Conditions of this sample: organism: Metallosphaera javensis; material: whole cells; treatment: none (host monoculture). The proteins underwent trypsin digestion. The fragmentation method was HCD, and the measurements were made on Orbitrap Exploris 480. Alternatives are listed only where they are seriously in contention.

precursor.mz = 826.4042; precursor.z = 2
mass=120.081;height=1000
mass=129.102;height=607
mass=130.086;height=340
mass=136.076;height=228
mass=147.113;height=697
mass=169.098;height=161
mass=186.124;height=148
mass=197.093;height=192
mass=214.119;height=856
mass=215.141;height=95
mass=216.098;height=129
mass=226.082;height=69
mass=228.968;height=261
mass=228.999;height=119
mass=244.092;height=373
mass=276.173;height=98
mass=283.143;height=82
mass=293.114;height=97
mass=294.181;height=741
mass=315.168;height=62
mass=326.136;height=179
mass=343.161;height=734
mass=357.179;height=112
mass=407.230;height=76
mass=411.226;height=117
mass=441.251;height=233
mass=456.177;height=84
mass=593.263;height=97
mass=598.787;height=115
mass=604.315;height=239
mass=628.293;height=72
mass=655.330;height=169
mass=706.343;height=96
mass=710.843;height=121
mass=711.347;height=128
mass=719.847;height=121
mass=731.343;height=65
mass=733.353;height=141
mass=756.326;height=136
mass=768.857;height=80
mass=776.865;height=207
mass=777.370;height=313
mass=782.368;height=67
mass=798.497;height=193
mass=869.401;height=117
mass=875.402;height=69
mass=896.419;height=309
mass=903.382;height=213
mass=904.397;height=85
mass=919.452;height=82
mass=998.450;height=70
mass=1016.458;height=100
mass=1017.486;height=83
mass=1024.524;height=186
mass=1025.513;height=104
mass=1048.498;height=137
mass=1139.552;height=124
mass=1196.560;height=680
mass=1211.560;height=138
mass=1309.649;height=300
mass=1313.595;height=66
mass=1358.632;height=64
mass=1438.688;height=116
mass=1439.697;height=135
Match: VNELGDKYEYFFK
Confidence in the match: 99%
Competing matches: none
Formula: C79H110N16O23
Calculated monoisotopic mass: 1650.7930 Da
Precursor mass error: +0.5 ppm
Backbone bonds with an ion: 12 of 12
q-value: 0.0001
Neutral mass: 1650.794 Da
Order not shown by the fragments: none
Labelled peaks:
ion	m/z
F immonium	120.081
y1-H2O	129.102
y1-NH3	130.086
Y immonium	136.076
y1	147.113
a2	186.124
b2-NH3	197.093
b2	214.119
internal NE-CO	216.098
internal NE-H2O	226.082
internal NE	244.092
y2-H2O	276.173
internal YE	293.114
y2	294.181
a3	315.168
b3-NH3	326.136
b3	343.161
internal NEL	357.179
y3	441.251
internal YEY	456.177
y9++	598.787
y4	604.315
b6	628.293
y10++	655.330
y11-H2O++	710.843
y11-H2O++ isotope	711.347
y11++	719.847
y5	733.353
y12++	776.865
y12++ isotope	777.370
y6	896.419
b8	919.452
y7	1024.524
b9	1048.498
y8	1139.552
y9	1196.560
b10	1211.560
y10	1309.649
b11	1358.632
y11	1438.688
y11 isotope	1439.697